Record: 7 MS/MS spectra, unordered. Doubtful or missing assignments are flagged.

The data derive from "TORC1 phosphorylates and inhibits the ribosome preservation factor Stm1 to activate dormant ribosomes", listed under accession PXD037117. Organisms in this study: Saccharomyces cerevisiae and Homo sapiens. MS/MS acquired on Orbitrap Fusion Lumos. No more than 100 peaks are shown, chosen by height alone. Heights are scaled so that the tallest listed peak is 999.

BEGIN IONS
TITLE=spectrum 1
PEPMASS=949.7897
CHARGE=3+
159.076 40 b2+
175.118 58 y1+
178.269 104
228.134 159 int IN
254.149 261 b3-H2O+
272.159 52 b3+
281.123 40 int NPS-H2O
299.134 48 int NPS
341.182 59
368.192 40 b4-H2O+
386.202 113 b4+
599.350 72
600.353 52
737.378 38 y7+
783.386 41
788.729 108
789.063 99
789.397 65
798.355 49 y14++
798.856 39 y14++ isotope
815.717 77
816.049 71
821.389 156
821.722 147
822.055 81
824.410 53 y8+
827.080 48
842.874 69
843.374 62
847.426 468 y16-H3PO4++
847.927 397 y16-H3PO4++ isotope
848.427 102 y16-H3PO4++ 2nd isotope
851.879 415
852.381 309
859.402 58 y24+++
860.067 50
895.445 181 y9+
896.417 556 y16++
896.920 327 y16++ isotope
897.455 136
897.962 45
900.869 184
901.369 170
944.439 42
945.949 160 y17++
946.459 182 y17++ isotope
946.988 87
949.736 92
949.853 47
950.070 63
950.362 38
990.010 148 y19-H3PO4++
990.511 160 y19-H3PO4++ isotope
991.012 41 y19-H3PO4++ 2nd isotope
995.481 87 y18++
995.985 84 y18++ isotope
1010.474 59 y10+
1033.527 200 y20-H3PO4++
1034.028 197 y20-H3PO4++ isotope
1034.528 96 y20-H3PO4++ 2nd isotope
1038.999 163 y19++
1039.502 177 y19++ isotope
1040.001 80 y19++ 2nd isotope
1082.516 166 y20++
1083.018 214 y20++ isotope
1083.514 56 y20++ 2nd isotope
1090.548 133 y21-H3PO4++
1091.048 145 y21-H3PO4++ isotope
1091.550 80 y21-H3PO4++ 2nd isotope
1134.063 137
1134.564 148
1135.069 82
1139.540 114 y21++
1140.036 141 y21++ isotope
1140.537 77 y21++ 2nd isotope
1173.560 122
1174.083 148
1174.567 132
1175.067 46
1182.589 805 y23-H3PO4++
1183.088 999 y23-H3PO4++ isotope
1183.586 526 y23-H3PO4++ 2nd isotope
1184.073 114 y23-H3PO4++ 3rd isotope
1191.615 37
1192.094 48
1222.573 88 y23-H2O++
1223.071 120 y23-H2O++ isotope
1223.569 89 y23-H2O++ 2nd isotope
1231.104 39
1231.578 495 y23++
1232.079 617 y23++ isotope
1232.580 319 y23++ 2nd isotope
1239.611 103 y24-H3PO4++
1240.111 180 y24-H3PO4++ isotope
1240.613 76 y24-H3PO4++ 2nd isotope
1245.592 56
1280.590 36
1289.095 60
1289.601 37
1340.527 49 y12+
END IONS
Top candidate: GTINPSNSSVVPVRVS(+79.97)YDASSSTSTVR (confidence 0.99)
Mods: phosphorylation on S16; Elemental formula: C115H192N35O47P

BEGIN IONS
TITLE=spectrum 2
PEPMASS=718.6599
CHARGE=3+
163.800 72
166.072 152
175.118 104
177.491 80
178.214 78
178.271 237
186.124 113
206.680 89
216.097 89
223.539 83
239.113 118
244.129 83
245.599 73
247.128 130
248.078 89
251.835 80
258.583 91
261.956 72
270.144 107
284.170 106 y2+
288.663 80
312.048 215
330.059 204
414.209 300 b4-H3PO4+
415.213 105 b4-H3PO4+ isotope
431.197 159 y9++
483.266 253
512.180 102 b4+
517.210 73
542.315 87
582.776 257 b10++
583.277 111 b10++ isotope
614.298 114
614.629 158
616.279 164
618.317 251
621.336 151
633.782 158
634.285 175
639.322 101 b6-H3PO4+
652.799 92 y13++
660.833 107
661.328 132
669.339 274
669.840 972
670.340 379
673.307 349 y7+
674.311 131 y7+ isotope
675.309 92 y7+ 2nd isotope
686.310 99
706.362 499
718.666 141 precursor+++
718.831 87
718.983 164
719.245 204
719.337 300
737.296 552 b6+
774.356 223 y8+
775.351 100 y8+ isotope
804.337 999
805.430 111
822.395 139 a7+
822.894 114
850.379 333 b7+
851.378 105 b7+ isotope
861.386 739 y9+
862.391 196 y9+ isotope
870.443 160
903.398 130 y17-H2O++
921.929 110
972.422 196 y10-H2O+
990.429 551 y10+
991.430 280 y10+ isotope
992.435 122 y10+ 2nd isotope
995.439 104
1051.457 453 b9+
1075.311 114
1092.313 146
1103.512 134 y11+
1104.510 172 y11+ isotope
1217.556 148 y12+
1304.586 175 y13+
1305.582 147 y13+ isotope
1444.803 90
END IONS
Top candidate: RSST(+79.97)PQISNIESTGSGGMHK (confidence 0.45); else RSS(+79.97)TPQISNIESTGSGGMHK (confidence 0.35); else RS(+79.97)STPQISNIESTGSGGMHK (confidence 0.20)

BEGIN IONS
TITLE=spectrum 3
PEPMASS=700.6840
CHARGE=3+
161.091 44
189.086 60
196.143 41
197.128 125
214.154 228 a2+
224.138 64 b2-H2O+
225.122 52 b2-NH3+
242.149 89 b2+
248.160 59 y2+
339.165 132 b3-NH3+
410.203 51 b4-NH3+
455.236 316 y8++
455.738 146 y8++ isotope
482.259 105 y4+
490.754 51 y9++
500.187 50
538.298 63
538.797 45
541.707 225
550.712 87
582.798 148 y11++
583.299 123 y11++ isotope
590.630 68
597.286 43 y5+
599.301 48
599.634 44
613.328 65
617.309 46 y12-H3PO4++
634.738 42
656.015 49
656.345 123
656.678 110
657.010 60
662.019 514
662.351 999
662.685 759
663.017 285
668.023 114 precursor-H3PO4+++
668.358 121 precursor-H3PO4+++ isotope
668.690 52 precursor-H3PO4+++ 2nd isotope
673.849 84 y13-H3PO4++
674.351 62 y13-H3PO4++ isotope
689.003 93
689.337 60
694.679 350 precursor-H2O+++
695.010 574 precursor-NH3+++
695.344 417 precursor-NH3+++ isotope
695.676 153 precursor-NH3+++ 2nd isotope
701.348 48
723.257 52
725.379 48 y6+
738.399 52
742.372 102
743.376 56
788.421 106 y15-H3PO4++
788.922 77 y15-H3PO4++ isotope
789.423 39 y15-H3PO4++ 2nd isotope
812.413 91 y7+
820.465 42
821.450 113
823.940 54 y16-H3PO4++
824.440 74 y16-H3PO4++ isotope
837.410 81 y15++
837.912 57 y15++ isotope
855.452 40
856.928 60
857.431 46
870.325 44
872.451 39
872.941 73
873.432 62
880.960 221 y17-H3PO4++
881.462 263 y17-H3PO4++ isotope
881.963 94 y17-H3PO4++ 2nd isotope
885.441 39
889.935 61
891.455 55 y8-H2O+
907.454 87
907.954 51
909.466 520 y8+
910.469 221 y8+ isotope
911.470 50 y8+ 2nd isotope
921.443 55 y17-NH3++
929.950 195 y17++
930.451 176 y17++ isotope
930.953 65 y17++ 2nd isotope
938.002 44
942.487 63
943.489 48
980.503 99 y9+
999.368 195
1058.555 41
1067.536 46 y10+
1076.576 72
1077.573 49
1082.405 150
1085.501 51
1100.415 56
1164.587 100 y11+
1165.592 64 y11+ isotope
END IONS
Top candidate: QLNATKIS(+79.97)PSAPSKDSFTK (confidence 0.99)
Mods: phosphorylation on S8; Elemental formula: C88H147N24O33P

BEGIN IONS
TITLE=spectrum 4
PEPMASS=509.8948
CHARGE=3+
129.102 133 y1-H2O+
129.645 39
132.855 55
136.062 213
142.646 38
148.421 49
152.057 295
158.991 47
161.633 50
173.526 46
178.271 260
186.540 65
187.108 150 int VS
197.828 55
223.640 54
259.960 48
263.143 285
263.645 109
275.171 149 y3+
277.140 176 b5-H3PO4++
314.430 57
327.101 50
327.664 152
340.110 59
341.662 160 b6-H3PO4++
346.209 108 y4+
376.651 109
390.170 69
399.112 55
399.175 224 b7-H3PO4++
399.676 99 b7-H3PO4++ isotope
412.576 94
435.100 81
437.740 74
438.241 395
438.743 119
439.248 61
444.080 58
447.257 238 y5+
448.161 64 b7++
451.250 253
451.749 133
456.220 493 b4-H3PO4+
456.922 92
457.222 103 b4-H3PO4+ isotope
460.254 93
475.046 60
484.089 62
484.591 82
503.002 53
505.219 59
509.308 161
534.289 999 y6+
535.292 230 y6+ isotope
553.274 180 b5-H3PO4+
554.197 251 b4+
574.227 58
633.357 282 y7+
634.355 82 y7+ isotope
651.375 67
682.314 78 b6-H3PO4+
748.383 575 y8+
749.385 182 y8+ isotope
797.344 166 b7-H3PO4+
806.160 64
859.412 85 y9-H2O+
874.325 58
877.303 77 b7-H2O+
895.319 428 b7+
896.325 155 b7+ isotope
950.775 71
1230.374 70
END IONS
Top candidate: TRDT(+79.97)PEDVSTAGAK (confidence 0.75); else T(+79.97)RDTPEDVSTAGAK (confidence 0.20)

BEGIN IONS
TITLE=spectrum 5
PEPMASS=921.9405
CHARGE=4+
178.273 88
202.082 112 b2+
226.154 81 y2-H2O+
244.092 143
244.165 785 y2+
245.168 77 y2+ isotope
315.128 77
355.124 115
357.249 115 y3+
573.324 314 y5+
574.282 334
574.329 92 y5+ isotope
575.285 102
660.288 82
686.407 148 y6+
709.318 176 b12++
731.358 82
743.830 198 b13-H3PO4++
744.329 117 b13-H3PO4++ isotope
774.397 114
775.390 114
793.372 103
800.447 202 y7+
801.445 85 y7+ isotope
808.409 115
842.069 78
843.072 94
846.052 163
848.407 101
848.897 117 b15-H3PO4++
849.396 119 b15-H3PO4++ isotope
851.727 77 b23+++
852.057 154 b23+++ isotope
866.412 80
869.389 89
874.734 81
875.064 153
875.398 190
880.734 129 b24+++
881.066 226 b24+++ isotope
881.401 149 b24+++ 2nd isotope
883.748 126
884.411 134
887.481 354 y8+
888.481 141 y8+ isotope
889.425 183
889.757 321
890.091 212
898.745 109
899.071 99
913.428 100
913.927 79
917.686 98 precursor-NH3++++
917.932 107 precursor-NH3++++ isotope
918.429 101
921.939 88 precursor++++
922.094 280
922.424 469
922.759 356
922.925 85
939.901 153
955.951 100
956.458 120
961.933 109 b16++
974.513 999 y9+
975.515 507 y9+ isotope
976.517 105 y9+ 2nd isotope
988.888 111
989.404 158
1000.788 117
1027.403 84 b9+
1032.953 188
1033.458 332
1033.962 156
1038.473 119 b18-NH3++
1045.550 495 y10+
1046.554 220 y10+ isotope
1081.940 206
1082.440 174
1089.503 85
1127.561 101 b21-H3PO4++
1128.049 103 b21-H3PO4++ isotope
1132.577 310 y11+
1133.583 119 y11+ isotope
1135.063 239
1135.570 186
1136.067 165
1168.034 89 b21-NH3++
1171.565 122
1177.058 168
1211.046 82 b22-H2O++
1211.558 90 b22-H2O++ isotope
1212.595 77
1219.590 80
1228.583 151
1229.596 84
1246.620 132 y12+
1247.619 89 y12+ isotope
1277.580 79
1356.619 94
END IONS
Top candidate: NSSHKEDNDKYVS(+79.97)PIKAVTSASNSASSNISEIPK (confidence 0.98)
Mods: phosphorylation on S13; Elemental formula: C151H247N44O61P

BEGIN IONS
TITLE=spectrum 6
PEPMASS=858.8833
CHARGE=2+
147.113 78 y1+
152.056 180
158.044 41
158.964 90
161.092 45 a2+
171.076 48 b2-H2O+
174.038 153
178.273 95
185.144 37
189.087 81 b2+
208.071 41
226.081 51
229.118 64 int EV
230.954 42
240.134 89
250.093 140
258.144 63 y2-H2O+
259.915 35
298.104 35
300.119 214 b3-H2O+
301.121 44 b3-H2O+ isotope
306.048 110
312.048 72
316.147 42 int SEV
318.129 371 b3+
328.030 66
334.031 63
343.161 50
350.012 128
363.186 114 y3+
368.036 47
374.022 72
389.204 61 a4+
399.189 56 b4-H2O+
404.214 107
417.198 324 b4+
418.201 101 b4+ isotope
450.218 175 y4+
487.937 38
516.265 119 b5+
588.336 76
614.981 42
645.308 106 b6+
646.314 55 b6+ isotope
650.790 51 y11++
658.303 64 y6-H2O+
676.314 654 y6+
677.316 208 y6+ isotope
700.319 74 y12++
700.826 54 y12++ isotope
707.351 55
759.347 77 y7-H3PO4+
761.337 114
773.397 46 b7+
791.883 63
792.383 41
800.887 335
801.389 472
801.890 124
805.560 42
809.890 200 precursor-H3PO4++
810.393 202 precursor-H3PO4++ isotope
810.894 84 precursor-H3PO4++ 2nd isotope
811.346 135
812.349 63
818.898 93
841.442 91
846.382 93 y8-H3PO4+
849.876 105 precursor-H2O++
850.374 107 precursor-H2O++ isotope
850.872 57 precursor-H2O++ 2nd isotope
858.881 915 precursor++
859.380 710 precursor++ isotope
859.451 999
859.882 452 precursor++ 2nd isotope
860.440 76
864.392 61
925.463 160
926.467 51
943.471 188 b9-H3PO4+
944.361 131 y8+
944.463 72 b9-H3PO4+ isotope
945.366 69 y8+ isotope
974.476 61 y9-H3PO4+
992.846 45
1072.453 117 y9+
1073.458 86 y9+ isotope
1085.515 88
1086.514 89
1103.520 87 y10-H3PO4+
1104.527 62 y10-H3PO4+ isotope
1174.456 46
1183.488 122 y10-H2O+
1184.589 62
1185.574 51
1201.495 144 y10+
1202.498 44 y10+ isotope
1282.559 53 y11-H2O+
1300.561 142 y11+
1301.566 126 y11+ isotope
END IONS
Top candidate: TSEVVEKST(+79.97)PESSEK (confidence 0.90); else TSEVVEKS(+79.97)TPESSEK (confidence 0.10)
Mods: phosphorylation on T9; Elemental formula: C67H114N17O33P

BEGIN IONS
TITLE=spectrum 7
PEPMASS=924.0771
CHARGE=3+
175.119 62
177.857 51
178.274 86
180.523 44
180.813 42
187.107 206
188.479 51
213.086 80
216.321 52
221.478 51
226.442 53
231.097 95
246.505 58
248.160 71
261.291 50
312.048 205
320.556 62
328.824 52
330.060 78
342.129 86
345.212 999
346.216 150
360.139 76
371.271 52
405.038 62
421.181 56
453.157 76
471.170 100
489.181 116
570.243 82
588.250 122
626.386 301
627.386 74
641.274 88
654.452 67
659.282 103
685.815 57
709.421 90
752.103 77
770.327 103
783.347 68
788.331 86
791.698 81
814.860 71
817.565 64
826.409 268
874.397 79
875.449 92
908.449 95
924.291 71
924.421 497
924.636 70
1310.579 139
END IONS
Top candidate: no confident match